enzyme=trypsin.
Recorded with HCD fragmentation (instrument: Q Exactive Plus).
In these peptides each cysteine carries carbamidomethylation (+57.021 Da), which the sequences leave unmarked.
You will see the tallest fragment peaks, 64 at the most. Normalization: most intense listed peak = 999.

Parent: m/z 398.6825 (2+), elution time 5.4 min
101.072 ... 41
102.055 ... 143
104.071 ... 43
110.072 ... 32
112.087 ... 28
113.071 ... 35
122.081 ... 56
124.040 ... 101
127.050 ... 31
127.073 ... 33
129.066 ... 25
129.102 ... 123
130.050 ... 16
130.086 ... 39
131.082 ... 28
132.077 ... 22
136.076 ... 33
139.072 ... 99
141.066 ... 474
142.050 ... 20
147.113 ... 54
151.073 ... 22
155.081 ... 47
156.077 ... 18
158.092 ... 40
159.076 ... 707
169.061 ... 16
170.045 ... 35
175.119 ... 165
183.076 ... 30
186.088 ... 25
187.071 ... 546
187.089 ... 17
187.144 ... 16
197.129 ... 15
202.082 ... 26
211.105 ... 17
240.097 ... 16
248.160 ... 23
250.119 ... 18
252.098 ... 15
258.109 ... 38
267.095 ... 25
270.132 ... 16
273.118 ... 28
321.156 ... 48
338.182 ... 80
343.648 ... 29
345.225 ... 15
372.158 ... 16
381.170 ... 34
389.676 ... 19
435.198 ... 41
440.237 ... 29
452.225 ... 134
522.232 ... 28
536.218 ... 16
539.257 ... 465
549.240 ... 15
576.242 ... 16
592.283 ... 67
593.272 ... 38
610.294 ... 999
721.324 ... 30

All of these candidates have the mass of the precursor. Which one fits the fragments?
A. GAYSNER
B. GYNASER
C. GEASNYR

C, peptide GEASNYR. Match counts for b and y ions: 2 for A, 1 for B and 8 for C.

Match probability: 0.99
Assigned peaks:
mz,ion
610.294,y(5)
159.076,a(2)
187.071,b(2)
539.257,y(4)
175.119,y(1)
102.055,imm. E
452.225,y(3)
338.182,y(2)
592.283,y(5)-H2O
321.156,y(2)-NH3
435.198,y(3)-NH3
158.092,y(1)-NH3
258.109,b(3)
593.272,y(5)-NH3
136.076,imm. Y
721.324,y(6)-H2O
273.118,internal ASN
112.087,imm. R-NH3
522.232,y(4)-NH3
202.082,internal SN
389.676,parent-H2O++
240.097,b(3)-H2O
169.061,b(2)-H2O
270.132,y(4)++